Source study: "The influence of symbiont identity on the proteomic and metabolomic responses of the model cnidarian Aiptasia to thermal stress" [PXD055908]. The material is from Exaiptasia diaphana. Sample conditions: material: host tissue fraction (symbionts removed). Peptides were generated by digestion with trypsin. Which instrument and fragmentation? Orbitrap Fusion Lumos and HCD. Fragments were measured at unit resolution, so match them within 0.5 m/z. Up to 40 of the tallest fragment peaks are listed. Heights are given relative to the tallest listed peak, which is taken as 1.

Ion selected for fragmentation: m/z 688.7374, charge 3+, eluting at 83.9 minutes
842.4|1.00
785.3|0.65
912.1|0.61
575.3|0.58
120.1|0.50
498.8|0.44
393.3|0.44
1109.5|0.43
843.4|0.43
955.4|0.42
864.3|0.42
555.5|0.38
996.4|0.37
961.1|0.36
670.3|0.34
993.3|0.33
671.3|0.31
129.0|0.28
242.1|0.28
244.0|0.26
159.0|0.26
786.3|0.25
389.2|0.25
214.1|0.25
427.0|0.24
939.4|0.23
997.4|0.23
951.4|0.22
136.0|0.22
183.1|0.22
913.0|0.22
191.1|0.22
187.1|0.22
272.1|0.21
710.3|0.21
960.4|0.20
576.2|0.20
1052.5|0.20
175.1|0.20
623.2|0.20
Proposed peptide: [+57.0215]-SPGFVRPVVLLGPIADITR (confidence 0.70)
Peak labels:
842.4|1.00 y8
785.3|0.65 y7
912.1|0.61 y17^2+
575.3|0.58 y5
120.1|0.50 F immonium
498.8|0.44 b9^2+
393.3|0.44 y7^2+
1109.5|0.43 b10
843.4|0.43 y8 isotope
955.4|0.42 y9
864.3|0.42 n/a
555.5|0.38 b10^2+
996.4|0.37 b9
961.1|0.36 n/a
670.3|0.34 n/a
993.3|0.33 n/a
671.3|0.31 n/a
129.0|0.28 n/a
242.1|0.28 b2
244.0|0.26 n/a
159.0|0.26 n/a
786.3|0.25 y7 isotope
389.2|0.25 y3
214.1|0.25 a2
427.0|0.24 n/a
939.4|0.23 n/a
997.4|0.23 b9 isotope
951.4|0.22 y18-H2O^2+
136.0|0.22 n/a
183.1|0.22 n/a
913.0|0.22 n/a
191.1|0.22 n/a
187.1|0.22 n/a
272.1|0.21 n/a
710.3|0.21 n/a
960.4|0.20 y18^2+
576.2|0.20 y5 isotope
1052.5|0.20 n/a
175.1|0.20 y1
623.2|0.20 n/a